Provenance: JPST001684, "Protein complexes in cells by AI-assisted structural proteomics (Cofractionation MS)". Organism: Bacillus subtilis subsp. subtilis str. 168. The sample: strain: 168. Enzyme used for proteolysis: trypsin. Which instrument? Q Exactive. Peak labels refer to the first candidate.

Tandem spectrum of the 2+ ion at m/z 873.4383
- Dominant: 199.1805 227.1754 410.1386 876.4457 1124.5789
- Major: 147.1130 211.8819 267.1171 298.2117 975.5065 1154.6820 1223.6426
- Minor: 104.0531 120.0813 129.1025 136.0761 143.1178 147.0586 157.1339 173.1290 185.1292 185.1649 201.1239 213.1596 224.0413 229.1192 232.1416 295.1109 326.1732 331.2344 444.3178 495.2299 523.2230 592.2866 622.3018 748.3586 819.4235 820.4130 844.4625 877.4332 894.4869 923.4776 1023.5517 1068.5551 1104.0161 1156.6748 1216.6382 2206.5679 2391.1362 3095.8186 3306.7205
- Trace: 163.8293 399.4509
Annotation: 147.11 y1 +K; 331.23 y3 +IA; 444.32 y4 +I; 894.49 y8; 1124.58 y10 +TE; 1223.64 y11 +V; 295.11 b2 +MY; 410.14 b3 +D; 523.22 b4 +I; 129.10 y1-H2O; 201.12 y2-NH3; 267.12 a2; 495.23 a4; 298.21 int(IIA); 104.05 immonium M; 136.08 immonium Y
Likeliest peptide: MYDIVTEGTYEIIAK
Estimated probability: 50%
Competing matches: MYDIVTEGTYELIAK (50%)
I/L variants: identical fragment masses.